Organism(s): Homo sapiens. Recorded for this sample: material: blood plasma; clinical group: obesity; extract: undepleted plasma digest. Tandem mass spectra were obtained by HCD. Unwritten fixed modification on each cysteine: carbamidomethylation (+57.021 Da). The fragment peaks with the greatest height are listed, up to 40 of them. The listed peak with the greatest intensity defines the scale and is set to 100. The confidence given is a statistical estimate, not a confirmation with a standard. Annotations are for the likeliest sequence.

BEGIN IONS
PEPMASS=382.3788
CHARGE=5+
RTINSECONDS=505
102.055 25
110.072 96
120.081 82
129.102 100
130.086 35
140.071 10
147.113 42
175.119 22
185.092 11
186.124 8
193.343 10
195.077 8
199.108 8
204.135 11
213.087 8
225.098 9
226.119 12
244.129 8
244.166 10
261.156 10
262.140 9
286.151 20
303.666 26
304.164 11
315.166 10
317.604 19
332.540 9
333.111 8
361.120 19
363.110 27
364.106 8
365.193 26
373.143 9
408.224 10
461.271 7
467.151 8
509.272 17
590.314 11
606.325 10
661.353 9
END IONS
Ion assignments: 147.113 -> y1 +K | 261.156 -> y2 +N | 408.224 -> y3 +F | 509.272 -> y4 +T | 606.325 -> y5 +P | 303.666 -> y5(2+) | 129.102 -> y1-18 | 130.086 -> y1-17 | 244.129 -> y2-17 | 199.108 -> internal PT | 225.098 -> internal SH | 110.072 -> imm. H | 120.081 -> imm. F
Top hit: KTDTSHHDQDHPTFNK
Est. probability: 0.90
Other contenders: none
Formula: C80H118N26O29
Theoretical neutral mass: 1906.8558 Da
Share of listed intensity explained: 57%
Bond coverage: 5 of 15
Protein match: Alpha-1-antitrypsin (SERPINA1, P01009)
Taxon: Homo sapiens
Observed mass: 1906.858 Da
Stretches of unproven order: K1-H11